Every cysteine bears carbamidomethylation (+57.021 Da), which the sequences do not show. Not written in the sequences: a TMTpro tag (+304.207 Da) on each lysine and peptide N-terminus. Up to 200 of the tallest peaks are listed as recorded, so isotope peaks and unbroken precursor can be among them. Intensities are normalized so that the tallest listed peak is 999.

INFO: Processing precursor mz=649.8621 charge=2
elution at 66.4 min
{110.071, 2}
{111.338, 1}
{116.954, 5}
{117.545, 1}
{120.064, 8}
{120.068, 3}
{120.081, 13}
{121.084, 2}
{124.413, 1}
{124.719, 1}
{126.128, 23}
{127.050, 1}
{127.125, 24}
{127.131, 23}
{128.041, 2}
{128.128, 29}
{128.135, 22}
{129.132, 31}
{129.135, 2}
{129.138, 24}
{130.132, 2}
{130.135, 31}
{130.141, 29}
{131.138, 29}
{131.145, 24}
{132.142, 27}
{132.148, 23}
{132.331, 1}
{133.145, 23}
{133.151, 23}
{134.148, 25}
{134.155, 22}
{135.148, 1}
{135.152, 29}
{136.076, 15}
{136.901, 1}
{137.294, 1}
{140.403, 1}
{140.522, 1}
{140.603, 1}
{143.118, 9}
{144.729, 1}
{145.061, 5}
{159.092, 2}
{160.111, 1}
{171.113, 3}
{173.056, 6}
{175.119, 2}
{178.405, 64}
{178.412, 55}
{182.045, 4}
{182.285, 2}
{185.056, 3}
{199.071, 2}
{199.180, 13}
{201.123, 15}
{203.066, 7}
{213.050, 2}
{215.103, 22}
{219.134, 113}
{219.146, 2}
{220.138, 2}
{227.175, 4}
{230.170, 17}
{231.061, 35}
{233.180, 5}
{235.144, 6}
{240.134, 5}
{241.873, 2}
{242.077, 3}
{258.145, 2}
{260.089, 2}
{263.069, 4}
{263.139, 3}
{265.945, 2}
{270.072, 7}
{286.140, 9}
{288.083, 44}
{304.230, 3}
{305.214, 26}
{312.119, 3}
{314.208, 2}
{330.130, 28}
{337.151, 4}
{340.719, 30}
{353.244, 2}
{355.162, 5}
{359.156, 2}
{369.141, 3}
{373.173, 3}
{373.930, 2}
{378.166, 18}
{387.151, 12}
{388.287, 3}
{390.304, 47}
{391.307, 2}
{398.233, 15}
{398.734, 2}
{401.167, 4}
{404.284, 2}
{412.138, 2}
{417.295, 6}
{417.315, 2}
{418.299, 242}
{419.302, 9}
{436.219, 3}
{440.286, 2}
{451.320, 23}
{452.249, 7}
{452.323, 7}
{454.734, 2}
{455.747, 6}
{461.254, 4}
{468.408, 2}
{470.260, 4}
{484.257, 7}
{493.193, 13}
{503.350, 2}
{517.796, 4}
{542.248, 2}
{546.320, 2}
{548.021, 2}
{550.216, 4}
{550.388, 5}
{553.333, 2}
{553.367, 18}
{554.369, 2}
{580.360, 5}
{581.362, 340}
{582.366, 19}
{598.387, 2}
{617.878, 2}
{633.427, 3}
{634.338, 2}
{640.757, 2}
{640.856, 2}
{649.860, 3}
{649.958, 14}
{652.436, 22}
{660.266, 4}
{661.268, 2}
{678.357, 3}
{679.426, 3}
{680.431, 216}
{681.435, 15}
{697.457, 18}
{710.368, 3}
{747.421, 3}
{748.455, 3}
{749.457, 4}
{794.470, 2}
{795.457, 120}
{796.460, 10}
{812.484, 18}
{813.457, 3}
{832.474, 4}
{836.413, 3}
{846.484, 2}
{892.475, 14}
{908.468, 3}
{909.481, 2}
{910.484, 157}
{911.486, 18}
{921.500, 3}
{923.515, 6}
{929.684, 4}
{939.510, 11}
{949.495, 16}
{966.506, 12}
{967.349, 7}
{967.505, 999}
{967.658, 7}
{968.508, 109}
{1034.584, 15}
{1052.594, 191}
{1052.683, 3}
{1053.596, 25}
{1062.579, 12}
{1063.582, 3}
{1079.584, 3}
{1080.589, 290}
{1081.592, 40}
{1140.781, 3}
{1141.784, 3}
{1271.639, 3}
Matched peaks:
967.505: b6
581.362: b2
1080.589: b7
418.299: b1
680.431: b3
1052.594: a7
910.484: b5
795.457: b4
219.134: y2
968.508: b6 iso1
390.304: a1
288.083: internal-DDG
1081.592: b7 iso1
231.061: internal-DD
129.132: reporter ion
130.135: reporter ion
130.141: reporter ion
135.152: reporter ion
128.128: reporter ion
131.138: reporter ion
330.130: internal-VDD
132.142: reporter ion
305.214: tag ion
1053.596: a7 iso1
134.148: reporter ion
131.145: reporter ion
127.125: reporter ion
129.138: reporter ion
133.151: reporter ion
132.148: reporter ion
133.145: reporter ion
126.128: reporter ion
127.131: reporter ion
128.135: reporter ion
652.436: a3
134.155: reporter ion
215.103: internal-VD
582.366: b2 iso1
553.367: a2
911.486: b5 iso1
378.166: internal-YVD
949.495: b6-H2O
136.076: immonium Y
201.123: y2-H2O
681.435: b3 iso1
892.475: b5-H2O
493.193: internal-YVDD
199.180: internal-LI-CO
1062.579: b7-H2O
387.151: internal-VDDG
939.510: a6
796.460: b4 iso1
419.302: b1 iso1
286.140: internal-DGL
143.118: internal-GL-CO
203.066: internal-DD-CO
173.056: internal-DG
235.144: internal-YV-CO
145.061: internal-DG-CO
401.167: internal-DDGL
227.175: internal-LI
649.860: parent++
1063.582: b7-H2O iso1
171.113: internal-GL
263.139: internal-YV
391.307: a1 iso1
314.208: y3-H2O
130.132: reporter ion
640.856: parent-H2O++
129.135: reporter ion
554.369: a2 iso1
220.138: y2 iso1
135.148: reporter ion
Match: IYVDDGLIS
Confidence in the match: 0.99
Other contenders: nothing close
Formula: C53[13C]7H96N10[15N]2O19
Precursor error: +0.5 ppm
Explained intensity: 87%
From protein: Pyruvate kinase PKM (PKM, P14618)

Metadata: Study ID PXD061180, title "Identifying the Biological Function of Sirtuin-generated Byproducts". Sample species: Homo sapiens. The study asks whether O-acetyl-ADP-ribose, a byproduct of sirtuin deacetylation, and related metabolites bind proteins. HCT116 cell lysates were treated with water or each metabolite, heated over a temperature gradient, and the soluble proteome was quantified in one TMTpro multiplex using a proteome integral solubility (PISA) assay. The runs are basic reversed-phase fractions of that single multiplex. Conditions of this sample: strain: HCT116; material: cell lysate; extract: soluble fraction after 48-58 °C heat gradient; multiplexed treatments: water control, O-acetyl-ADP-ribose, ADP-ribose, nicotinamide, NAD, AMP (1 mM each). The digestion used trypsin. Fragmentation by HCD; spectra measured on Orbitrap Fusion Lumos.